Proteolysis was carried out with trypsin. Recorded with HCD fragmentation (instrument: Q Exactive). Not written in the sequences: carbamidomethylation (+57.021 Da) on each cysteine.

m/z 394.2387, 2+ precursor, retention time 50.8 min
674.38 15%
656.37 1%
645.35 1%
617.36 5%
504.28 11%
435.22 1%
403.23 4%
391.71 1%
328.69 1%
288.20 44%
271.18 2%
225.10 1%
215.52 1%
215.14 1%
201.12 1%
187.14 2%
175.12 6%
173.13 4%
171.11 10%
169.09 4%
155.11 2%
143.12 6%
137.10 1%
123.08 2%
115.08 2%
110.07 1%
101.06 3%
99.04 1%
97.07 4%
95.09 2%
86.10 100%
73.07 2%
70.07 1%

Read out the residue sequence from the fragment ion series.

The precursor's neutral mass is 786.463 Da, given m/z 394.2387 and charge 2+.

With water plus a proton (19.018) as the starting point, the y ladder from the C-terminus reads:
y1 175.12: +156.10 = R
y2 288.20: +113.08 = L/I
y3 403.23: +115.03 = D
y4 504.28: +101.05 = T
y5 617.36: +113.08 = L/I
y6 674.38: +57.02 = G
The gap from the last y ion to the whole peptide (MH+) is 113.09, which corresponds to L/I

For the matched peptide, LGLTDIR, the calculated mass is 786.460 Da. Note that the steps do not separate L from I.

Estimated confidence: 0.99
Peak annotations: Imm-L/I at 86.10; a2 at 143.12; b2 at 171.11; y1 at 175.12; internal LT-CO at 187.14; internal LT at 215.14; y2-NH3 at 271.18; y2 at 288.20; y6-H2O++ at 328.69; y3 at 403.23; y4 at 504.28; y5 at 617.36; y6-H2O at 656.37; y6 at 674.38